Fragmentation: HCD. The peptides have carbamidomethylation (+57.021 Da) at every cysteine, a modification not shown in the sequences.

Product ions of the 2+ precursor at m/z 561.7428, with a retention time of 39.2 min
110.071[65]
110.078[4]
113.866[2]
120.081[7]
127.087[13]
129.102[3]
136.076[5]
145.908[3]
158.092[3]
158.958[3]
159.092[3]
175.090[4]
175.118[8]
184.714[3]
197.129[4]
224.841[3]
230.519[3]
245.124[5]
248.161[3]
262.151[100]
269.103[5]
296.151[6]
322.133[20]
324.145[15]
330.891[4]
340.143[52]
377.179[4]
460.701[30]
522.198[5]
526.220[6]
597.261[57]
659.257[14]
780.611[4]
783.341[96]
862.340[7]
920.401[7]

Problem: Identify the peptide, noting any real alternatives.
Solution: AMHWGYDSR (99%)

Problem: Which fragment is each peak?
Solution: y1 at 175.118, y2 at 262.151, y3 at 377.179, y5 at 597.261, y6 at 783.341, y7 at 920.401, y7 2+ at 460.701, b3 at 340.143, b4 at 526.220, y1-NH3 at 158.092, y2-NH3 at 245.124, b3-H2O at 322.133, a2 at 175.090, HW-CO internal at 296.151, HW internal at 324.145, WGYD internal at 522.198, imm. H at 110.071, imm. Y at 136.076, imm. W at 159.092